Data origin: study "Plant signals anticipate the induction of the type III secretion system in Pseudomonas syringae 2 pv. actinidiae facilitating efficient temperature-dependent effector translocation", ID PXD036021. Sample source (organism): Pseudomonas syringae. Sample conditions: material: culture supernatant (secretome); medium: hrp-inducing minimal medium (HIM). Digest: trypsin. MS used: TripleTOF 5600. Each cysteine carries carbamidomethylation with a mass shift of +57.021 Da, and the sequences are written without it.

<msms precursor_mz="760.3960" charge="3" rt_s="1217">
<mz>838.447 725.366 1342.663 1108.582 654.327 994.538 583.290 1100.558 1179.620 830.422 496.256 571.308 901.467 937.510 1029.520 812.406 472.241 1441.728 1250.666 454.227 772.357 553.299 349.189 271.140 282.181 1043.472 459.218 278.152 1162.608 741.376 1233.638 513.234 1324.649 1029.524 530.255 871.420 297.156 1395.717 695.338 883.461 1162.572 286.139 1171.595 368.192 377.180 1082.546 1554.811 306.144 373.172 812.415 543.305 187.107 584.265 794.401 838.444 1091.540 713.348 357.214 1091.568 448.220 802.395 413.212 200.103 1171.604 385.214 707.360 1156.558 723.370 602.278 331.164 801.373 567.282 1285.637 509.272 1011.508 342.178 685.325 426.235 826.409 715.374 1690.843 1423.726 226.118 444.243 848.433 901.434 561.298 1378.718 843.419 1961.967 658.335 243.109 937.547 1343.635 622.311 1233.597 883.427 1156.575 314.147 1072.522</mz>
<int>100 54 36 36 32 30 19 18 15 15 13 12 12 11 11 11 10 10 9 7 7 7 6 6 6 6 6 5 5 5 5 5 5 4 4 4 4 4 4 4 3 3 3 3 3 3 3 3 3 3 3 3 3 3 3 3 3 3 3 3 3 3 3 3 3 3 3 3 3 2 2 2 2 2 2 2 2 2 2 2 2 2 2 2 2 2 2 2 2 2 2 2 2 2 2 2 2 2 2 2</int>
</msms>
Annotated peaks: 838.45 y_8, 725.37 y_7, 1342.66 b_15, 1108.58 y_11, 654.33 y_6, 994.54 y_10, 583.29 y_5, 1100.56 b_12, 1179.62 y_12, 830.42 b_9, 496.26 y_4, 571.31 b_6, 901.47 b_10, 937.51 y_9, 1029.52 b_11, 472.24 b_5, 1441.73 b_16, 1250.67 y_13, 454.23 b_5-H2O, 553.30 b_6-H2O, 349.19 y_3, 271.14 internal AAQ, 282.18 b_3-H2O, 278.15 y_2, 741.38 b_8-H2O, 1233.64 y_13-NH3, 1324.65 b_15-H2O, 883.46 b_10-H2O, 286.14 internal IGD, 1171.60 b_13, 377.18 internal AASF, 1082.55 b_12-H2O, 1554.81 b_17, 306.14 internal ASF, 373.17 internal SIGD, 812.42 b_9-H2O, 187.11 b_2, 357.21 b_4, 1091.57 y_11-NH3, 200.10 internal AQ, 707.36 y_7-H2O, 1285.64 b_14, 1011.51 b_11-H2O, 342.18 internal AAQA, 1690.84 y_18-H2O, 1423.73 b_16-H2O, 444.24 a_5, 1378.72 y_14, 1961.97 y_21-H2O, 658.34 b_7, 243.11 internal ANG, 314.15 internal AANG
Shortlist:
1) VSIGDVSTAAQAANGVLAASFAMK, 0.99
Mods: none; Mass error: +1.5 ppm; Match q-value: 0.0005; Protein match: Extracellular solute-binding protein (YA0595_01920, A0AAW4DU91); Organism: Pseudomonas syringae; Measured neutral mass: 2278.166 Da; Order not fixed by the main ion series: V1-S2, I3-G4, T8-A9, M23-K24